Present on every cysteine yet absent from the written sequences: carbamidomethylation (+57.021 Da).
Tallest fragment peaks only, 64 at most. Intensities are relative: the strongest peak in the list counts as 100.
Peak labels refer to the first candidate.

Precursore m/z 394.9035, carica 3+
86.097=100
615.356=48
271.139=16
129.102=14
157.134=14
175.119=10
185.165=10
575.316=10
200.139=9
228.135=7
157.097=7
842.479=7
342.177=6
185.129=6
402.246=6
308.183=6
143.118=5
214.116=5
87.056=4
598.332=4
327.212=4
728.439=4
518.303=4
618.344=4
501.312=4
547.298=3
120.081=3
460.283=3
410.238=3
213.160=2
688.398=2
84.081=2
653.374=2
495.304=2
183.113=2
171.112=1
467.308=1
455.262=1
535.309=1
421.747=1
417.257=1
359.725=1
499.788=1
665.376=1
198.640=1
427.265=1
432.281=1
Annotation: 175.119 = y1 +R; 417.257 = y3 +NK; 518.303 = y4 +T; 615.356 = y5 +P; 308.183 = y5^2; 728.439 = y6 +I; 842.479 = y7 +N; 421.747 = y7^2; 499.788 = y9^2 +GV; 535.309 = y10^2 +A; 185.129 = b2 +IA; 455.262 = b5 +GVN; 598.332 = y5-17; 157.134 = a2; 427.265 = a5; 129.102 = internal GV-28; 157.097 = internal GV; 200.139 = internal NI-28; 214.116 = internal VN; 228.135 = internal NI; 271.139 = internal GVN; 342.177 = internal AGVN; 84.081 = K-17 immonium; 86.097 = L/I immonium; 87.056 = N immonium
Candidates:
1) IAGVNIPTNKR | 99%
Modified residues: none
Molecular formula: C51H91N17O15
Calculated monoisotopic mass: 1181.6881 Da
Error: +0.5 ppm
Share of listed intensity explained: 80%
Bonds covered: 8 of 10
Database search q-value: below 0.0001
Protein: Small ribosomal subunit protein uS13 (rpsM, B8H4F6)
Taxon: Caulobacter vibrioides
Observed mass: 1181.689 Da
Likely co-fragmented peptide: GRLPASTVNLR, charge 3, m/z 395.24; its peaks: 327.212 = b3; 402.246 = y3; 495.304 = b5; 501.312 = y4

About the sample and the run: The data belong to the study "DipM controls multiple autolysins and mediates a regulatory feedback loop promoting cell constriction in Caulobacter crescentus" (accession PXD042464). Source species: Caulobacter vibrioides. Experimental condition: strain: NA1000 derivative; material: cells; extract: anti-FLAG co-immunoprecipitation after formaldehyde crosslinking. Protein digestion was performed with trypsin. Fragmentation: HCD; instrument: Q Exactive Plus.